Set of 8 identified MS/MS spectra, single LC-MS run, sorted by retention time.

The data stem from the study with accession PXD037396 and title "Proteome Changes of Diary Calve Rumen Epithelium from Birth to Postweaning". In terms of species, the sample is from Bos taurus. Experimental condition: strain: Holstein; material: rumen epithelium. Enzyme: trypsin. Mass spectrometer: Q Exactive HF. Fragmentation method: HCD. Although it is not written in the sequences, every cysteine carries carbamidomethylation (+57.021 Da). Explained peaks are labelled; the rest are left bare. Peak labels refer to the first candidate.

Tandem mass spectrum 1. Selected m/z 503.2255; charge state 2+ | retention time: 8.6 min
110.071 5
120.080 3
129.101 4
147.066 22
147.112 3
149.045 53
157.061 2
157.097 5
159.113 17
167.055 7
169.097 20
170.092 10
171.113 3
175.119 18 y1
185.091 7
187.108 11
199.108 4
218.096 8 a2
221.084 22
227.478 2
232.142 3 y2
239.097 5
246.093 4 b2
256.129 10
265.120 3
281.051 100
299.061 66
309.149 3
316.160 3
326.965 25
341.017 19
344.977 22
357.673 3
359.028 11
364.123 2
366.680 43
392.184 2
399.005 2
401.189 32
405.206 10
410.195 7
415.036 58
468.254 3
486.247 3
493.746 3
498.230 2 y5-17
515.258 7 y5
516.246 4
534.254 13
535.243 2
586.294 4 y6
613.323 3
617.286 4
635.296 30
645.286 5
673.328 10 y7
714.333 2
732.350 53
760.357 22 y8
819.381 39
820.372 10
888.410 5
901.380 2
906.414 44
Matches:
  NMSSAGPEGR (confidence 0.90)
Mods: none

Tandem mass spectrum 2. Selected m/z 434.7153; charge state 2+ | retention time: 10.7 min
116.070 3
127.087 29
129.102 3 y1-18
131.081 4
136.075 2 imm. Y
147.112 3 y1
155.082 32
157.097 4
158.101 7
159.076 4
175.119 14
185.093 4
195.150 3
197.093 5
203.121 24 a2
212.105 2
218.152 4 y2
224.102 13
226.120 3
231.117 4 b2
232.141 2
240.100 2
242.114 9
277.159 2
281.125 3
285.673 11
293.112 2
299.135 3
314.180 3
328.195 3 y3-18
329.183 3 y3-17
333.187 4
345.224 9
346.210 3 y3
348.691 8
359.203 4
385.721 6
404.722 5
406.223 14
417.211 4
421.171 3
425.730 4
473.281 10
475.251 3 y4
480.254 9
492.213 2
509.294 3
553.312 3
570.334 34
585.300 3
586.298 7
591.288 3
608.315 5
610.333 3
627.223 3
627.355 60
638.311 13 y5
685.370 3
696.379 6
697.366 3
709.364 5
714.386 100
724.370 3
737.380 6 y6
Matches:
  MVYEQAK (confidence 0.90)
Mods: none
Another precursor seems to contribute: GPSGPQGIR/2 at m/z 434.73, with b2 155.082, y1 175.119, b3 242.114, b4 299.135, y3 345.224, y4 473.281, y5 570.334, y6 627.355, y7 714.386

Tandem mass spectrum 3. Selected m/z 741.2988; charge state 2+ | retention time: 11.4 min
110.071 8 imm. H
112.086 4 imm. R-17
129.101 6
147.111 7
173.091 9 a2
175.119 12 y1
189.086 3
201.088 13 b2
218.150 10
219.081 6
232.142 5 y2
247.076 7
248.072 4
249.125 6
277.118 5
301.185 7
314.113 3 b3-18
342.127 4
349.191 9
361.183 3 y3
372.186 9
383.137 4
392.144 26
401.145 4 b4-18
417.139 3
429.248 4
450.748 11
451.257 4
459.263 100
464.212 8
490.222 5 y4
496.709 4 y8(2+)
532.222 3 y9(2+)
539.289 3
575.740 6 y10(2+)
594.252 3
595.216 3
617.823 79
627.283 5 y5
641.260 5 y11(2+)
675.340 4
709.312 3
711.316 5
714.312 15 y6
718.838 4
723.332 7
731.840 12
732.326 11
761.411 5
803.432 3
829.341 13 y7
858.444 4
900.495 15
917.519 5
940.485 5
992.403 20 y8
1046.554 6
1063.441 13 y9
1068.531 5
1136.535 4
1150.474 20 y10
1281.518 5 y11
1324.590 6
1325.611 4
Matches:
  EAMSAYDSHEEGR (confidence 0.99)
Mods: none

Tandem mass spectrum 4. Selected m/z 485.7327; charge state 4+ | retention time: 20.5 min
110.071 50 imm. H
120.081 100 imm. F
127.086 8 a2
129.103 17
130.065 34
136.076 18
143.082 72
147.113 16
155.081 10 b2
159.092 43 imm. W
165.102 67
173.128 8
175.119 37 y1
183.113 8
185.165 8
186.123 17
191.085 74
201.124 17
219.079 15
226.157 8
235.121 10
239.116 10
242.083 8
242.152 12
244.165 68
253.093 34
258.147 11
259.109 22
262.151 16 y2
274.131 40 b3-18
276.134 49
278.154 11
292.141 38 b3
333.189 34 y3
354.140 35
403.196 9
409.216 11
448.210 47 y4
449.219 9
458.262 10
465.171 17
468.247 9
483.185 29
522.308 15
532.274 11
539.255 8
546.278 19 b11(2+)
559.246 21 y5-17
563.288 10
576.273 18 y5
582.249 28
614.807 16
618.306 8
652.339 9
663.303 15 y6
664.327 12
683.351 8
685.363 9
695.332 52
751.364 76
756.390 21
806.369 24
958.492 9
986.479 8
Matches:
  GPHPGGFRPSTWSQDASR (confidence 0.99)
Mods: none

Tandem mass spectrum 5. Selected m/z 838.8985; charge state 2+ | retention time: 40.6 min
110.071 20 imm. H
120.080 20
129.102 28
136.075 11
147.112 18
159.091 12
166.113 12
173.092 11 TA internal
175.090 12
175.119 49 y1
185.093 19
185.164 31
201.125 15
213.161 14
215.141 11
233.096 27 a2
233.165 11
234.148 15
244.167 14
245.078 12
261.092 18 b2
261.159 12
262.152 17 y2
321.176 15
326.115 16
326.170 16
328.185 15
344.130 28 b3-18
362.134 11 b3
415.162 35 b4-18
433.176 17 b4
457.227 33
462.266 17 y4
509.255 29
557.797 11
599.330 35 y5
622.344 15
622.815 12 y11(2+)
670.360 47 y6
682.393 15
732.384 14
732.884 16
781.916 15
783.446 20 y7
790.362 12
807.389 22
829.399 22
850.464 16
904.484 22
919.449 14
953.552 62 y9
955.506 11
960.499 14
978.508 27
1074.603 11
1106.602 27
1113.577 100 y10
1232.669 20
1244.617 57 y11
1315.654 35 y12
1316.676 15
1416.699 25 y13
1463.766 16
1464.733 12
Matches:
  EMTAMCLGLAHSLSR (confidence 0.99)
Mods: only the fixed ones

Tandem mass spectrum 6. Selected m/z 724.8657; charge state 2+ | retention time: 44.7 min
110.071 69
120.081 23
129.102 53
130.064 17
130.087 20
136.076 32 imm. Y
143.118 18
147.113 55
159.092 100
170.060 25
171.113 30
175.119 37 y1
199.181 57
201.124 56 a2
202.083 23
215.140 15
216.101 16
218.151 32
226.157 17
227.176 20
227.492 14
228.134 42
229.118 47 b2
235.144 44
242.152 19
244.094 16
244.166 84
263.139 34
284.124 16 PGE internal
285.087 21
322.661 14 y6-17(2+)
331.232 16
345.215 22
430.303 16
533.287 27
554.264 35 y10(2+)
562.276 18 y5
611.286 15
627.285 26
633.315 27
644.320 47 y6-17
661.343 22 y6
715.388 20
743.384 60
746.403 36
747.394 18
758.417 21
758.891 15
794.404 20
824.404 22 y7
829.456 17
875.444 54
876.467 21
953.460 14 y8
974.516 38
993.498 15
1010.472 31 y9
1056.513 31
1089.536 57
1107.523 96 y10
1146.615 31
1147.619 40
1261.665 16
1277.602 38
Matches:
  DLLPGEYVQMAGR (confidence 0.99)
Mods: none
Another precursor seems to contribute: VAGMDVELTVEER/2 at m/z 724.36, with b2 171.113, b3 228.134, y5 633.315, y6 746.403, y7 875.444, y8 974.516, y9 1089.536, y11 1277.602

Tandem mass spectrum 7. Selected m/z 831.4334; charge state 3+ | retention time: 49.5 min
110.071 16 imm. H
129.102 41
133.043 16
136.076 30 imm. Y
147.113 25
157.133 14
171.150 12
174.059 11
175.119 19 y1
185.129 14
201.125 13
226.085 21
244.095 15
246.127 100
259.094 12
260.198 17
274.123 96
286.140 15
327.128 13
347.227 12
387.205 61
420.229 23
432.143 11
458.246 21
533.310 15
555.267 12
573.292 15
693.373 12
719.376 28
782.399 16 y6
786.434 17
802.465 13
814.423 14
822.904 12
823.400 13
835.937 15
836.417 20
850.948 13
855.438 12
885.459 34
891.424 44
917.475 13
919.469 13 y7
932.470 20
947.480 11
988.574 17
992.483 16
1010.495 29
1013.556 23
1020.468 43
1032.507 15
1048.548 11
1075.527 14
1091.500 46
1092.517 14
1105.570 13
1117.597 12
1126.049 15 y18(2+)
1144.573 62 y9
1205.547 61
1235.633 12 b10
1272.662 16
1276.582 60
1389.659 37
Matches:
  IKESLELMQYLPQHTIETYR (confidence 0.90)
Mods: none
Another precursor seems to contribute: CLLANAEGDGELCIK/2 at m/z 831.89, with y1 147.113, y2 260.198, b2 274.123, b3 387.205, y3 420.229, b4 458.246, y4 533.310, y6 719.376, y8 891.424, y9 1020.468, y10 1091.500, y11 1205.547, y12 1276.582, y13 1389.659

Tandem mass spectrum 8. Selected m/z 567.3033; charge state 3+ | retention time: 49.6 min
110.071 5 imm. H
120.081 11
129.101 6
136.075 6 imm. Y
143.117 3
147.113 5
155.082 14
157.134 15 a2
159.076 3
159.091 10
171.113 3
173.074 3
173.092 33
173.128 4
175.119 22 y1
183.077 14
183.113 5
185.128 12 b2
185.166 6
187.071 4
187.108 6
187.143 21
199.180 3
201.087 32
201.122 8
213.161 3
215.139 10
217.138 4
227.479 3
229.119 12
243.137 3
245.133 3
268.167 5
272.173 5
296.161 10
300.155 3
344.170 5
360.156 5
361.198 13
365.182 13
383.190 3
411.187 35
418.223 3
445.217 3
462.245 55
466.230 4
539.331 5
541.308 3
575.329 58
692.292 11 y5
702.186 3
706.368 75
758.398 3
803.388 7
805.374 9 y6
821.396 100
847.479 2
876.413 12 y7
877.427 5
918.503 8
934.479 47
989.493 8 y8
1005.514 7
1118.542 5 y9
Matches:
  LALGGGLELALGCHYR (confidence 0.90)
Mods: only the fixed ones
Another precursor seems to contribute: EALDMLTWR/2 at m/z 567.78, with b2 201.087, y2 361.198, y3 462.245, y4 575.329, y5 706.368, y6 821.396, y7 934.479, y8 1005.514